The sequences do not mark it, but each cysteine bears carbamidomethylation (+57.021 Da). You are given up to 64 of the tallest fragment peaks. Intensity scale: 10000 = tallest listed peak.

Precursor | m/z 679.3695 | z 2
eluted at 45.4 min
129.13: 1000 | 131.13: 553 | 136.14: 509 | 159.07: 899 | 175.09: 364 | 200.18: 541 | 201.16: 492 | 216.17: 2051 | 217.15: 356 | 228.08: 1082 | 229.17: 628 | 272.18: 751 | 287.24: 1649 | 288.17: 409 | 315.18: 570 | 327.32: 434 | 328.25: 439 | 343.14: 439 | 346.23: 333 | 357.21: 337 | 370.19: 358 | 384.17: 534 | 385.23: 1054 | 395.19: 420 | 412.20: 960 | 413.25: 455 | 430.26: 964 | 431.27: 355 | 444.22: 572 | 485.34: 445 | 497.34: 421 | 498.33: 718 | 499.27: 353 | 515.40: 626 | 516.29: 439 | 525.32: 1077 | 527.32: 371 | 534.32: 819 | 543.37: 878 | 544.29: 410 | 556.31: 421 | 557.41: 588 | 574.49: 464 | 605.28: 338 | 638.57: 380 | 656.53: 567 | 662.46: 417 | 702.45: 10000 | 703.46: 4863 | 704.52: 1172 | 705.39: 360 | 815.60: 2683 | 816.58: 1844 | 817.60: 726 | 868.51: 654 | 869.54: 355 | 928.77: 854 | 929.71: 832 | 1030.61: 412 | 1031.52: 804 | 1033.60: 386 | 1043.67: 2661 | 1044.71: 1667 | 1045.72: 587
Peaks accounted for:
129.13 y1-H2O
131.13 a2
159.07 b2
200.18 y2-H2O
216.17 b3
272.18 y3-NH3
287.24 a4
315.18 b4
328.25 y4-H2O
346.23 y4
412.20 b5-H2O
430.26 b5
431.27 b5 iso1
515.40 a6
525.32 b6-H2O
534.32 y6
543.37 b6
544.29 b6 iso1
656.53 b7
702.45 y8
703.46 y8 iso1
815.60 y9
928.77 y10
1043.67 y11
1044.71 y11 iso1
Putative peptide: SAGVN(+0.98)IIPASTGAAK
Conf.: 99%
Backbone bonds with an ion: 8 of 14; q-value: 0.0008; From protein: Glyceraldehyde-3-phosphate dehydrogenase (GAPDH1, A0A125YJ40); Position in protein: 352-366

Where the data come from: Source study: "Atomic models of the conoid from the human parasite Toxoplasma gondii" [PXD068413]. Origin (species): Toxoplasma gondii. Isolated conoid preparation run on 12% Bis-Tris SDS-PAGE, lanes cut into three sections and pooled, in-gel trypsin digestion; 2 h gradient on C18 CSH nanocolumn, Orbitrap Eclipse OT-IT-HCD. Protease for the digest: trypsin. Run on Orbitrap Eclipse. The fragment scans are low resolution (about ±0.5 m/z).